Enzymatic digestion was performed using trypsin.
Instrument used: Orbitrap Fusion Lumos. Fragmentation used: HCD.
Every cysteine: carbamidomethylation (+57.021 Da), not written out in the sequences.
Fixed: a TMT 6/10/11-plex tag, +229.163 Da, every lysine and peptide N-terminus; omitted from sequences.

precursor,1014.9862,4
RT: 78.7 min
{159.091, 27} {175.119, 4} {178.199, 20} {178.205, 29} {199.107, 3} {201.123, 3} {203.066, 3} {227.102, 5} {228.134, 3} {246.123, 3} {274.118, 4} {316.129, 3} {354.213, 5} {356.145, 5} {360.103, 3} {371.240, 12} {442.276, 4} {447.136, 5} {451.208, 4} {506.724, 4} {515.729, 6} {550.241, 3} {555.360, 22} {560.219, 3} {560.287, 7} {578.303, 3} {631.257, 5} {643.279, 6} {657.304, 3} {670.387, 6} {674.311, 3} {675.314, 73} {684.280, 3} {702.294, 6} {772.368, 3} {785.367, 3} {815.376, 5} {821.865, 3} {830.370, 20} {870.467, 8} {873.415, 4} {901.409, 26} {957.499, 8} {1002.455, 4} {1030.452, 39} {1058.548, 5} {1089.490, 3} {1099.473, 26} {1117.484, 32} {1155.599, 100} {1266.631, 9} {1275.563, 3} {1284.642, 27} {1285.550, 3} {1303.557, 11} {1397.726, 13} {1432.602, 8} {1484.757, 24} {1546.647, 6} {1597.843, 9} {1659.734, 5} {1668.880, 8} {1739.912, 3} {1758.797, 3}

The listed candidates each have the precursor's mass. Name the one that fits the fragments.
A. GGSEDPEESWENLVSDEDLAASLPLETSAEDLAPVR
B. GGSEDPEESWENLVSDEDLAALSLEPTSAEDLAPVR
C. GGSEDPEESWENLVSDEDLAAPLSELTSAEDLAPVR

GGSEDPEESWENLVSDEDLAALSLEPTSAEDLAPVR, listed as B.

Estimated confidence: very strong, 99%
Fragment assignments: 175.119 y1, 371.240 y3, 442.276 y4, 555.360 y5, 670.387 y6, 870.467 y8, 957.499 y9, 1058.548 y10, 1155.599 y11, 578.303 y11^2, 1284.642 y12, 1397.726 y13, 1484.757 y14, 1597.843 y15, 1668.880 y16, 1739.912 y17, 560.287 b4, 675.314 b5, 772.368 b6, 901.409 b7, 1030.452 b8, 1117.484 b9, 1303.557 b10, 1432.602 b11, 1546.647 b12, 1659.734 b13, 1758.797 b14, 354.213 y3-17, 1266.631 y12-18, 657.304 b5-18, 1099.473 b9-18, 1285.550 b10-18, 873.415 a7, 1002.455 a8, 1089.490 a9, 1275.563 a10, 199.107 internal PT, 201.123 internal LS, 203.066 internal SD, 227.102 internal PE, 228.134 internal NL, 246.123 internal SW-28, 274.118 internal SW, 316.129 internal WE, 356.145 internal PEE, 360.103 internal DED, 447.136 internal SDED, 159.091 immonium W